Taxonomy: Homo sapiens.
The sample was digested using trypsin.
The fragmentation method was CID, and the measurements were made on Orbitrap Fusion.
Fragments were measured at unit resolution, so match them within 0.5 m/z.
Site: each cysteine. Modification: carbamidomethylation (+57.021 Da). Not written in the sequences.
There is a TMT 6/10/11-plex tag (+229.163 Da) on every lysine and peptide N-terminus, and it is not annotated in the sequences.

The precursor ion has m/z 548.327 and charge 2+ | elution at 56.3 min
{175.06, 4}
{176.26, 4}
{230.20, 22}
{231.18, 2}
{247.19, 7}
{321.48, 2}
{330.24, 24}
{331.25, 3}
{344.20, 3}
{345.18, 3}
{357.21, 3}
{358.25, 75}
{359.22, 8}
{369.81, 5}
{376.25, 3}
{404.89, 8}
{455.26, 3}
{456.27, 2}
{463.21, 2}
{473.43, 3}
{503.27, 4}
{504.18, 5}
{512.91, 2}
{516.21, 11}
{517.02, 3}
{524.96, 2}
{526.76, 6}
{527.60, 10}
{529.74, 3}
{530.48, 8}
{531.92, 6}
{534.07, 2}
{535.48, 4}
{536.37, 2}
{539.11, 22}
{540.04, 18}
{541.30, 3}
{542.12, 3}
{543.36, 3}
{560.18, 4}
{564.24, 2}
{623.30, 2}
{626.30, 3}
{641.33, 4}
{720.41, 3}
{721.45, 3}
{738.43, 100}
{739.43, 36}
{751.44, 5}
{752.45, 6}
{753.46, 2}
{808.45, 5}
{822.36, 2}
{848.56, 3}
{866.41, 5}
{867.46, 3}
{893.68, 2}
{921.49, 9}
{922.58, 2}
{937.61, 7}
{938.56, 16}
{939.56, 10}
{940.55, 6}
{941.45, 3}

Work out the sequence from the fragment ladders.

With a charge of 2+, the precursor at m/z 548.327 amounts to 1094.639 Da as a neutral molecule.

Reading from the C-terminal end, the y series starts at water plus a proton (19.018):
y1 175.06: +156.04 = R
y3 345.18: +170.12 = a gap (could be A + V, or G + L/I, in either order)
y? 641.33: +296.15 = a gap, not read here
y? 738.43: +97.10 = P
What is left from the last y ion to MH+: 357.22 = Q with the terminal +229.16

Reading the b ions from the N-terminus, with a proton (1.007) as the start:
b1 358.25: +357.24 = Q with the terminal +229.16
b2 455.26: +97.01 = P
b? 751.44: +296.18 = a gap, not read here
b? 808.45: +57.01 = G
b? 921.49: +113.04 = L/I
MH+ - H2O - last b ion: 156.15 = R

From these steps alone: QP{296.18}GLR. Mass does not tell L from I, so L stands for either.

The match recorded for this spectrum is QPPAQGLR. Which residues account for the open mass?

296.18 = PAQ (calculated 296.148)
The whole peptide comes to 1094.640 Da, against 1094.639 measured.

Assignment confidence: very strong, 98%
What each peak is: 175.06 y1, 330.24 a1, 345.18 y3, 358.25 b1, 359.22 b1 iso1, 455.26 b2, 539.11 p-H2O^2+, 641.33 y6, 720.41 y7-H2O, 738.43 y7, 739.43 y7 iso1, 751.44 b5, 808.45 b6, 921.49 b7, 922.58 b7 iso1